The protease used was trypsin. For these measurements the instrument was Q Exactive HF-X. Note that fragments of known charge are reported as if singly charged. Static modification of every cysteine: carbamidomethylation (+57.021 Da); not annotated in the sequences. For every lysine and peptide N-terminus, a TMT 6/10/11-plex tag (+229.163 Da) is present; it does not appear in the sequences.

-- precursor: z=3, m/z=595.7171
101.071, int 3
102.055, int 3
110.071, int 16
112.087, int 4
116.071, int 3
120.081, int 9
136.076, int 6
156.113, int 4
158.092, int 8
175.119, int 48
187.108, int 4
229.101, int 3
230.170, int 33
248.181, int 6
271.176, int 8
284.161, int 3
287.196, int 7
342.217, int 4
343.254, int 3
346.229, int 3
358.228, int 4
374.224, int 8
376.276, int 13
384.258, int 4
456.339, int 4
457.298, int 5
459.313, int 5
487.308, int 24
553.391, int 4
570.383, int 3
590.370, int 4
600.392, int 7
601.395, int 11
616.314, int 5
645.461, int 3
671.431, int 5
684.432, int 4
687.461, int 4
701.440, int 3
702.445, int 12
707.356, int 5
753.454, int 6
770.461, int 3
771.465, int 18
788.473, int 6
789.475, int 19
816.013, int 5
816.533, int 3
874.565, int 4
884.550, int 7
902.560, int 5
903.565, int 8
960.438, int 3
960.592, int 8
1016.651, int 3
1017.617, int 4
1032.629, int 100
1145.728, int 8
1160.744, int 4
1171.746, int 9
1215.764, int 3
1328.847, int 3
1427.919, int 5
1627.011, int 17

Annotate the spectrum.
175.12 y1, 645.46 y3, 1215.76 y8, 1328.85 y9, 1427.92 y10, 358.23 b1, 457.30 b2, 570.38 b3, 671.43 b4, 158.09 y1-NH3, 101.07 immonium Q, 102.06 immonium E, 112.09 immonium R-NH3, 230.17 whole tag

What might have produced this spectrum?
QVITLLNELKR (99%)